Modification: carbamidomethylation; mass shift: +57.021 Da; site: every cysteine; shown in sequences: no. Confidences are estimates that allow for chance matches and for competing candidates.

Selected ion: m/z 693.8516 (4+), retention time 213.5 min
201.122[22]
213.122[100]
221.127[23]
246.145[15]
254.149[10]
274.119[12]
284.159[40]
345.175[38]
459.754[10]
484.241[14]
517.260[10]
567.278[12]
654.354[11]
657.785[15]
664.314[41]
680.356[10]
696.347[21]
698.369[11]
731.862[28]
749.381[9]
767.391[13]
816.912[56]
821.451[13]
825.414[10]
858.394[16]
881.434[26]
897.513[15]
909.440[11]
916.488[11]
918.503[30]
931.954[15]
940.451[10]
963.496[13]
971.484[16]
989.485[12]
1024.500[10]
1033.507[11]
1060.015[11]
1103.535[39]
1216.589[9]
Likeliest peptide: ALQNNLAANTEGLACVVAHEAAHIER
Assignment confidence: strong, 90%
Modified residues: only the fixed ones | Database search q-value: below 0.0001
Labelled peaks:
* 345.18 = y9 3+
* 517.26 = y9 2+
* 654.35 = b6
* 696.35 = y12 2+
* 731.86 = y13 2+
* 816.91 = y15 2+
* 825.41 = y7
* 881.43 = y16 2+
* 931.95 = y17 2+
* 1024.50 = y19 2+
* 1033.51 = y9
* 1060.02 = y20 2+

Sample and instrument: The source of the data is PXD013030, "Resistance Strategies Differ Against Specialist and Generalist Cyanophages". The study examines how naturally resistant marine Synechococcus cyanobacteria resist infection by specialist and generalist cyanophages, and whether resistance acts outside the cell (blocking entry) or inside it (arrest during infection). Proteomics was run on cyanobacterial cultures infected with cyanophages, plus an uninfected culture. Recorded for this sample: organism: Synechococcus; treatment: cyanophage infection. The peptides result from digestion with trypsin. Instrument and fragmentation method: Q Exactive, HCD.